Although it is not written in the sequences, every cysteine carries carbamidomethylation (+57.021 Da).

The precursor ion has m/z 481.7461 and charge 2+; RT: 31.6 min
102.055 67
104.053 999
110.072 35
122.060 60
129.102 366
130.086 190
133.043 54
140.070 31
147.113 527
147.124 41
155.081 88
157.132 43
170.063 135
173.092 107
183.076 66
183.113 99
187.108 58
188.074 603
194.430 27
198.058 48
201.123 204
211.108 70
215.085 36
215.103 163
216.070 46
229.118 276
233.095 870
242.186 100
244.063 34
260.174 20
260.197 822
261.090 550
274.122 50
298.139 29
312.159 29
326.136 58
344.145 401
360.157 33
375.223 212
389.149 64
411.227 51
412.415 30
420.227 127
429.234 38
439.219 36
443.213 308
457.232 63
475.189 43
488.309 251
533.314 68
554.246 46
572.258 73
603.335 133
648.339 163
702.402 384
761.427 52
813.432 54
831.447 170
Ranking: {"MEVDIDIK": "confident, 99%"}
Elemental formula: C41H71N9O15S
Theoretical neutral mass: 961.4790 Da
Mass error: -1.4 ppm
Intensity explained: 75%
Bond coverage: 7 of 7
Observed mass: 961.478 Da
Residues the ladder does not order: none
Interpreted peaks: 102.055 (imm. E) | 104.053 (imm. M) | 129.102 (y1-H2O) | 130.086 (y1-NH3) | 147.113 (y1) | 187.108 (VD-CO internal) | 201.123 (EV-CO internal) | 211.108 (EV-H2O internal) | 215.103 (VD internal) | 229.118 (EV internal) | 233.095 (a2) | 242.186 (y2-H2O) | 260.197 (y2) | 261.090 (b2) | 326.136 (EVD-H2O internal) | 344.145 (EVD internal) | 360.157 (b3) | 375.223 (y3) | 443.213 (VDID internal) | 457.232 (EVDI internal) | 475.189 (b4) | 488.309 (y4) | 603.335 (y5) | 702.402 (y6) | 813.432 (y7-H2O) | 831.447 (y7)
Likely co-fragmented peptide: EALDLCLK (2+), giving 420.227 (y3) | 533.314 (y4) | 648.339 (y5) | 761.427 (y6)

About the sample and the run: The sample under study is from Salmo salar. Experimental condition: material: blood serum. enzyme=trypsin. MS/MS on Q Exactive, fragmentation by HCD.